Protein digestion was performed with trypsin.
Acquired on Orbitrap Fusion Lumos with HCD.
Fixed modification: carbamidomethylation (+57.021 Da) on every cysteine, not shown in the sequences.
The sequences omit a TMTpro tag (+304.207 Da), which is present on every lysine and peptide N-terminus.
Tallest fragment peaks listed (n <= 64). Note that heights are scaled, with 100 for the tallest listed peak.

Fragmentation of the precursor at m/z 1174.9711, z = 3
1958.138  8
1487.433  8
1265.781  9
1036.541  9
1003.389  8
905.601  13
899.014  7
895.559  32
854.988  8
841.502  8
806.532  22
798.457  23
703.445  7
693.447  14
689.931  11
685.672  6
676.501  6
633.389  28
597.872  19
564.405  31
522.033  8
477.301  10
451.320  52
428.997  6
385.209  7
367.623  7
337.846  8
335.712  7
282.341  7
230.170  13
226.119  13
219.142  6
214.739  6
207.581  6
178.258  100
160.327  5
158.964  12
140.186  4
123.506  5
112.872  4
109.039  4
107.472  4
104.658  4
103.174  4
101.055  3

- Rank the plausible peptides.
  TKDLQAICGLSCDELSSMVLELK (99%)

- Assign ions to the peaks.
  451.320	y1
564.405	y2
633.389	b6++
798.457	b9++
806.532	y4
597.872	b5++
693.447	y3
905.601	y5
689.931	b7++
477.301	b3++
1265.781	b6